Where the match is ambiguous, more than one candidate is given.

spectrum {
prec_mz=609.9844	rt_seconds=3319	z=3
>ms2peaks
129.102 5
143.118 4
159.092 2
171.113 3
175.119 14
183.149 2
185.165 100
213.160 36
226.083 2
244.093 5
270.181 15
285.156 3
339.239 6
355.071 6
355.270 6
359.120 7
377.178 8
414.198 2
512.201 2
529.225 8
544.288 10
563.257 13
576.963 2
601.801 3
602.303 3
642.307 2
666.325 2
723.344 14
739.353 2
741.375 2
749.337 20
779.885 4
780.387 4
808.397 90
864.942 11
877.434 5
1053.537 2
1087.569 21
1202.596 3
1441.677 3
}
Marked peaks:
175.119 y1
377.178 y3
563.257 y4
749.337 y5
877.434 y6
1087.569 y8
544.288 y8++
1202.596 y9
601.801 y9++
666.325 y10++
723.344 y11++
779.885 y12++
808.397 y13++
864.942 y14++
576.963 y14+++
213.160 b2
270.181 b3
741.375 b7
185.165 a2
143.118 internal LG-CO
171.113 internal LG
226.083 internal NE-H2O
244.093 internal NE
285.156 internal GLN
339.239 internal PLK
359.120 internal NED
414.198 internal GLNE
159.092 immonium W
602.303 y9++ iso1
780.387 y12++ iso1
Best hit: VLGLNEDPLKWWSDR (99%)
Mods: none; Formula: C84H126N22O24; Precursor error: -0.1 ppm; Species: Homo sapiens

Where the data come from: Sample: Homo sapiens. Cleaved with trypsin. Spectra were acquired by HCD fragmentation.